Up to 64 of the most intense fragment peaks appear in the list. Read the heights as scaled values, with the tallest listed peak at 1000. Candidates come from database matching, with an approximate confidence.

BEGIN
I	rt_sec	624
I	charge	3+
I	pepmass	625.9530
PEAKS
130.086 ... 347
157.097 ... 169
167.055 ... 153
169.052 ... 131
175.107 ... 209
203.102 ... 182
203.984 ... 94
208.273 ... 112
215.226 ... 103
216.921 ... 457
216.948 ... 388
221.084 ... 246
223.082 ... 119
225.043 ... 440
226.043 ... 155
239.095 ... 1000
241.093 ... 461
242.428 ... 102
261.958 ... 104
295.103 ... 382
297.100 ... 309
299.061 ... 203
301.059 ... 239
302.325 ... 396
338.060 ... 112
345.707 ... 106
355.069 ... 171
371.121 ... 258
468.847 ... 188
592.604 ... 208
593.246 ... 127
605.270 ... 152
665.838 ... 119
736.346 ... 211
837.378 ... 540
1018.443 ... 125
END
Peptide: TTSDSTHKGEDNADNKR
Estimated confidence: 90%
Other candidates: none close
PTMs: none
Molecular formula: C72H118N26O33
Theoretical neutral mass: 1874.8355 Da
Mass error: +0.9 ppm
Intensity explained: 16%
Backbone bonds with an ion: 4 of 16
Neutral mass: 1874.837 Da
Residues whose order the peaks leave open: S3-D4, S5-T6, H7-K8, G9-R17
Matched peaks: 175.107 [a2]; 203.102 [b2]; 593.246 [b6]; 736.346 [y13++]; 837.378 [y15++]; 1018.443 [y9]

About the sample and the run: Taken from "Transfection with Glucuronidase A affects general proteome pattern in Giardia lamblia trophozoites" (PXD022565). The biological source of the sample is Giardia duodenalis assemblage B. Conditions of this sample: strain: WBC6; material: trophozoites; genotype: wild type (untransfected); medium: modified TYI-S-33. Protein cleavage by trypsin. The spectra come from Q Exactive HF, and fragmentation was by HCD.